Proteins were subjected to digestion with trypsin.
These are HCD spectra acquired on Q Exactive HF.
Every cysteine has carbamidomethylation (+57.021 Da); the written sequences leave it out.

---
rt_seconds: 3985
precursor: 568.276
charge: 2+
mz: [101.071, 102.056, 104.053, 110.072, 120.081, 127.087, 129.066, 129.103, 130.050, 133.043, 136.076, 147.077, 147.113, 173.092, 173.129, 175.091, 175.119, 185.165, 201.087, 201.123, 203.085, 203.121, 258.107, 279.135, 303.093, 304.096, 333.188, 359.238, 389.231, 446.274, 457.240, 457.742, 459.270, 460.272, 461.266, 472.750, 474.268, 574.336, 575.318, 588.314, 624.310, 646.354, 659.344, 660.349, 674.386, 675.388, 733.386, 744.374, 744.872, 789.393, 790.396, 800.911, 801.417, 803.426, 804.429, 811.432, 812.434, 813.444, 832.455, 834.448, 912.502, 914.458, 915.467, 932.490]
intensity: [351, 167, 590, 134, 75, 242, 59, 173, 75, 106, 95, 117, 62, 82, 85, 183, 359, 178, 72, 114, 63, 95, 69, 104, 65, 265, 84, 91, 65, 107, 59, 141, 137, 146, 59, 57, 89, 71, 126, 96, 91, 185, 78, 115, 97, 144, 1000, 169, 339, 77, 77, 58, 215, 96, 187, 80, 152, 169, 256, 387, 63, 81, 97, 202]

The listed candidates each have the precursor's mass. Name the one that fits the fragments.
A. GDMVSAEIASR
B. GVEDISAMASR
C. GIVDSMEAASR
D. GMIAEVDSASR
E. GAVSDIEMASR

Option: A; peptide: GDMVSAEIASR. b and y ions that find a matching peak: 8 for A, 2 for B, 2 for C, 2 for D and 3 for E.

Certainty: 0.99
Fragment annotation: immonium E = 102.056, immonium M = 104.053, y1 = 175.119, b3 = 304.096, y3 = 333.188, y4 = 446.274, y5 = 575.318, y6 = 646.354, y7 = 733.386, y8 = 832.455